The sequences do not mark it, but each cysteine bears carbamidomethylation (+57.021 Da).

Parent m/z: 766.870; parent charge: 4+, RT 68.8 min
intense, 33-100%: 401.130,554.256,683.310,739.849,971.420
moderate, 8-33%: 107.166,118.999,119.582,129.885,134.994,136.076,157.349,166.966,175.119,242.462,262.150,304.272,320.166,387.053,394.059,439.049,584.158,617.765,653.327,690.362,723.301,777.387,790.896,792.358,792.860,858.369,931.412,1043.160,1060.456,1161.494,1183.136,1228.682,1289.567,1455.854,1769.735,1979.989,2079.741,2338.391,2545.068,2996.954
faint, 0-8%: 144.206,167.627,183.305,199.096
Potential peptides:
1. YGGQEHLDAPPAELLLAQTEDYVEYSR - highly likely, 90%
Chemical formula: C136H202N34O47; Bond coverage: 11 of 26; Neutral mass: 3063.451 Da; Order not shown by the fragments: Y1-A9, P10-E13, L15-A17, D21-Y22, E24-Y25
Peak annotations:
136.076,Y immonium
175.119,y1
262.150,y2
554.256,y4
653.327,y5
683.310,b13++
739.849,b14++
931.412,y7
971.420,b9
1060.456,y8
1161.494,y9
1289.567,y10

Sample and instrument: Sample organism: Homo sapiens. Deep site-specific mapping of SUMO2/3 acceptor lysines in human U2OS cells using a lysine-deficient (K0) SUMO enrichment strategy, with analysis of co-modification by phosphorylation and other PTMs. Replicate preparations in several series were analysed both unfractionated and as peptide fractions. Digestion enzyme: trypsin. Fragmented by HCD.